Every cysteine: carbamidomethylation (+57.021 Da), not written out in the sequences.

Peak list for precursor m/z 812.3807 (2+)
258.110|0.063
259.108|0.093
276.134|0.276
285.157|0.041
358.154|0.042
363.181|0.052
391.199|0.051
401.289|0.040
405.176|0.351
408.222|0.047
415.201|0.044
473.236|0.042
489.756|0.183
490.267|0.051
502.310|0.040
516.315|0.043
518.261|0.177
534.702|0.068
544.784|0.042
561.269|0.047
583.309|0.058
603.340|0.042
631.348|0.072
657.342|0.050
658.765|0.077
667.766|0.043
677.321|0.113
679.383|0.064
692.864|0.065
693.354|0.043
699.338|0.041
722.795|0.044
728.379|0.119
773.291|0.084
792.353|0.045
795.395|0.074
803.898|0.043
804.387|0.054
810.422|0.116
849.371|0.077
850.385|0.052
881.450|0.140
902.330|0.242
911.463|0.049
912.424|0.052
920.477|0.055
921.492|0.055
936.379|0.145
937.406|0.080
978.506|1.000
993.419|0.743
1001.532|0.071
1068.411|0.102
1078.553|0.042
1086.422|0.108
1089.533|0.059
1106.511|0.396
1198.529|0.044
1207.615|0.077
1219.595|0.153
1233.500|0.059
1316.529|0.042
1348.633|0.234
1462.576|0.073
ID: FQELLGSGDQWGMR
Certainty: 0.99
Molecular formula: C71H106N20O22S
Matched intensity: 39%
Backbone bonds with an ion: 8 of 13
Observed mass: 1622.747 Da
Order taken from the database: F1-Q2, G6-S7, Q10-W11, G12-R14
Marked peaks: 259.108 [b_2-NH3], 276.134 [b_2], 363.181 [y_3], 405.176 [b_3], 490.267 [a_4], 518.261 [b_4], 631.348 [b_5], 677.321 [y_5], 792.353 [y_6], 849.371 [y_7], 993.419 [y_9], 1106.511 [y_10], 1219.595 [y_11], 1348.633 [y_12]

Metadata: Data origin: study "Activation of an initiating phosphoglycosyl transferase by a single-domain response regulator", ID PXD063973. Sampled organism(s): Myxococcus xanthus DK 1622. Sample conditions: strain: DK1622 background; material: cells. The sample was digested using trypsin. Tandem mass spectra were obtained on Orbitrap Exploris 480 by means of HCD fragmentation.